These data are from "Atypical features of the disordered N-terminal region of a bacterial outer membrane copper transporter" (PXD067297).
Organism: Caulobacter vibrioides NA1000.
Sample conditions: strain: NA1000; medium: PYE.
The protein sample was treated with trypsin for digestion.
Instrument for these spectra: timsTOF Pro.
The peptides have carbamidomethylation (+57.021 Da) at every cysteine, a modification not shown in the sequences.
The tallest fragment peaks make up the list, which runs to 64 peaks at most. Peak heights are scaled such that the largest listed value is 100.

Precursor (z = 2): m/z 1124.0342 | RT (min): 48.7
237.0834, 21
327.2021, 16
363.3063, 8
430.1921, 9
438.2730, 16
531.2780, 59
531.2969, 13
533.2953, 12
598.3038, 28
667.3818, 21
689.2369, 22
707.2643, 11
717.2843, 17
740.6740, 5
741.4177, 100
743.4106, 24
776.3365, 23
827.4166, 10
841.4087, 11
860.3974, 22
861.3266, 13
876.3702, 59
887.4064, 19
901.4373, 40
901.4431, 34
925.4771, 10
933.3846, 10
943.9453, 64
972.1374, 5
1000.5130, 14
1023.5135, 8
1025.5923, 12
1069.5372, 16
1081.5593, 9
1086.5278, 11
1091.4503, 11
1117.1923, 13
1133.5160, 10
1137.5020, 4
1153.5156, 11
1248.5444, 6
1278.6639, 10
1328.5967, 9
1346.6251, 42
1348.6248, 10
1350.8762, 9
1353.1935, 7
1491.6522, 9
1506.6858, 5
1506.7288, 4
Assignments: 531.2780 y6 | 741.4177 y8 | 901.4431 y9 | 1000.5130 y10 | 876.3702 b8 | 933.3846 b9 | 1091.4503 b11 | 1346.6251 b14 | 1081.5593 y11-H2O | 689.2369 b6-NH3 | 1328.5967 b14-H2O | 327.2021 internal-GLGV | 438.2730 internal-PIGLG
Best match: NPNGYCGIGGTGVVCPIGLGVEG (fairly confident)
Calculated mass: 2246.0460 Da
Bonds covered: 7 of 22
From protein: Peptide methionine sulfoxide reductase MsrA 1 (msrA1, Q9A9I6)
Species: Caulobacter vibrioides
Measured neutral mass: 2246.054 Da
Order not fixed by the main ion series: N1-I8, G10-T11, G12-V13, P16-I17, G18-G23